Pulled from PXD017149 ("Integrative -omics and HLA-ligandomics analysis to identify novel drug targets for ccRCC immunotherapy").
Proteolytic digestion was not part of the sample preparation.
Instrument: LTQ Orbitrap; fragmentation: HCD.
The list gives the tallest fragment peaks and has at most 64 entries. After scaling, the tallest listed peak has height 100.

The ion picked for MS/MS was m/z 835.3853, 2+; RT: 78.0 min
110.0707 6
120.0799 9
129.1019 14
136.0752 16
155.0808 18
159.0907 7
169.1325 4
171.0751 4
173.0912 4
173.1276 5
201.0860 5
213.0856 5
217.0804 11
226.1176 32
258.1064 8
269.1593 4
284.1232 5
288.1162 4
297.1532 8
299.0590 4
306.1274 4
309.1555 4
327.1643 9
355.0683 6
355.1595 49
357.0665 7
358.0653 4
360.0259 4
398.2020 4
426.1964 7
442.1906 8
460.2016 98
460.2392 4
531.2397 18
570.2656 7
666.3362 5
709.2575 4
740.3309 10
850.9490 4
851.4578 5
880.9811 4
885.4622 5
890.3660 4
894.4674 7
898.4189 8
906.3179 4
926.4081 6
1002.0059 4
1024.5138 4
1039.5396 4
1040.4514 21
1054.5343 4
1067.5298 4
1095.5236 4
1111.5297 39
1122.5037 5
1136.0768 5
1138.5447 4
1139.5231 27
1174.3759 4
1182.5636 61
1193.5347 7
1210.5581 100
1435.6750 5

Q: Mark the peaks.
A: Imm-F (120.0799) | int PG (155.0808) | Imm-W (159.0907) | int AE-CO (173.0912) | int AE (201.0860) | y2-H2O (217.0804) | int APG (226.1176) | int GAE (258.1064) | y3-H2O (288.1162) | int APGA (297.1532) | y3 (306.1274) | int PGAE (355.1595) | y5-H2O (442.1906) | y5 (460.2016) | y6 (531.2397) | b9(2+) (570.2656) | b6 (740.3309) | a7 (898.4189) | b7 (926.4081) | b8 (1040.4514) | a9 (1111.5297) | b9-NH3 (1122.5037) | b9 (1139.5231) | a10 (1182.5636) | b10-NH3 (1193.5347) | b10 (1210.5581) | b13 (1435.6750)

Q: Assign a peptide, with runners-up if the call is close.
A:
#1 DSRSFFWNVAPGAES: high

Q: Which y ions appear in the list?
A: y3, y5 and y6.

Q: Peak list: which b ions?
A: b6, b7, b8, b9, b10 and b13.